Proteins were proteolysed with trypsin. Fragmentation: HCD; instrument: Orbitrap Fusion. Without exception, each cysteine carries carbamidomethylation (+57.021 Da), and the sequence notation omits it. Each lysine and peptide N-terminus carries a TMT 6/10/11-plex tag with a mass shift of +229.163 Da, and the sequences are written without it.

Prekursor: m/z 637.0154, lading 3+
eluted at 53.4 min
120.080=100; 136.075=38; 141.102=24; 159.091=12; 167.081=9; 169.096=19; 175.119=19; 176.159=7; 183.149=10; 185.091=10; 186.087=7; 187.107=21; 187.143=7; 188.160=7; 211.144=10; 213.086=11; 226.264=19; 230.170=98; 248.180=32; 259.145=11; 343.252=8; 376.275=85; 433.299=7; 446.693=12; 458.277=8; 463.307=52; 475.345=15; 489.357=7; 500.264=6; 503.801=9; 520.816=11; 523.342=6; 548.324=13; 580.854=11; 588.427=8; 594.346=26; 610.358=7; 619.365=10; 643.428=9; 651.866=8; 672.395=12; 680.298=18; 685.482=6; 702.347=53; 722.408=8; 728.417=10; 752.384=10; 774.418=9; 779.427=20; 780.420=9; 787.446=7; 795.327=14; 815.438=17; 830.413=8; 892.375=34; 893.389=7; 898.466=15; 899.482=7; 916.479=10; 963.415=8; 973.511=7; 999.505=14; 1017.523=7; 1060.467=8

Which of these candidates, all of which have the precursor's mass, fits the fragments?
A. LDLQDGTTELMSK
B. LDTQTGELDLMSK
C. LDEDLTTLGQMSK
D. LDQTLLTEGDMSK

Answer: C

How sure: high, 99%
Labelled peaks: 230.170 tag ion, 376.275 y_1, 702.347 b_4, 463.307 y_2, 594.346 y_3, 779.427 y_5, 815.438 b_5, 898.466 b_6-H2O, 999.505 b_7-H2O, 916.479 b_6, 458.277 b_2, 343.252 b_1, 722.408 y_4, 1017.523 b_7